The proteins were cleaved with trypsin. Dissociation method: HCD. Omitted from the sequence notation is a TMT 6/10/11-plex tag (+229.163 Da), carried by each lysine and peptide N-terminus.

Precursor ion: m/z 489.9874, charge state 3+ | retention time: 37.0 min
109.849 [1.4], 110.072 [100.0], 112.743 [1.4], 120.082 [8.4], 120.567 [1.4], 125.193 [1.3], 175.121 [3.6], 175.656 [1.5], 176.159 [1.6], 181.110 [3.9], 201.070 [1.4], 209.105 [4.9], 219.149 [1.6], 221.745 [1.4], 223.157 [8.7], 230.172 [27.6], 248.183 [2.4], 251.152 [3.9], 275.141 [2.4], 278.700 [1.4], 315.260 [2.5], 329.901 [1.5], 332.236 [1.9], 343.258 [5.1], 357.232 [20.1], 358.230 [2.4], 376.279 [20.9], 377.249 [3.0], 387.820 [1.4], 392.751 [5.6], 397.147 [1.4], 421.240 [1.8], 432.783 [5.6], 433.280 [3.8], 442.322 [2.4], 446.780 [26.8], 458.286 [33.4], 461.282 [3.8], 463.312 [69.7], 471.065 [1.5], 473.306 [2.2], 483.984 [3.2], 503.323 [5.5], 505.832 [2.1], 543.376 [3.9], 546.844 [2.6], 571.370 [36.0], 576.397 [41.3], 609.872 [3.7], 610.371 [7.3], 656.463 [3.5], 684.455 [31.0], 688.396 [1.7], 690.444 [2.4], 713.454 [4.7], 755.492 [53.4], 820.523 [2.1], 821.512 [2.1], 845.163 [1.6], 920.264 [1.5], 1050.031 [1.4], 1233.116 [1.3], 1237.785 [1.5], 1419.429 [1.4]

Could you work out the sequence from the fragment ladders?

With a charge of 3+, the precursor at m/z 489.9874 amounts to 1466.940 Da as a neutral molecule.

y series from the C-terminal end, starting value H2O + H+ (19.018):
y1 376.279: +357.261 = K(+229.16)
y2 463.312: +87.033 = S
y3 576.397: +113.085 = L/I
y4 713.454: +137.057 = H
Last y ion to MH+: 754.49 = a stretch that the mass alone does not identify

b ions, from the N-terminus, starting at a proton (1.007):
b1 343.258: +342.251 = L/I with the terminal +229.16
b2 458.286: +115.028 = D
b3 571.370: +113.084 = L/I
b4 684.455: +113.085 = L/I
b5 755.492: +71.037 = A

Match = LDLIAHISK, mass (calc.) = 1466.923 Da. The steps do not tell L from I, so the letters chosen there are not shown by the ladders.

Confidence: 99%
Fragment matches: 376.279 [y1], 463.312 [y2], 576.397 [y3], 713.454 [y4], 357.232 [y4 2+], 392.751 [y5 2+], 505.832 [y7 2+], 343.258 [b1], 458.286 [b2], 571.370 [b3], 684.455 [b4], 755.492 [b5], 446.780 [b6 2+], 503.323 [b7 2+], 546.844 [b8 2+], 223.157 [y2-H2O 2+], 315.260 [a1], 543.376 [a3], 656.463 [a4], 483.984 [precursor-H2O 3+], 181.110 [int AH-CO], 209.105 [int AH], 251.152 [int HI], 110.072 [immonium H], 230.172 [intact tag]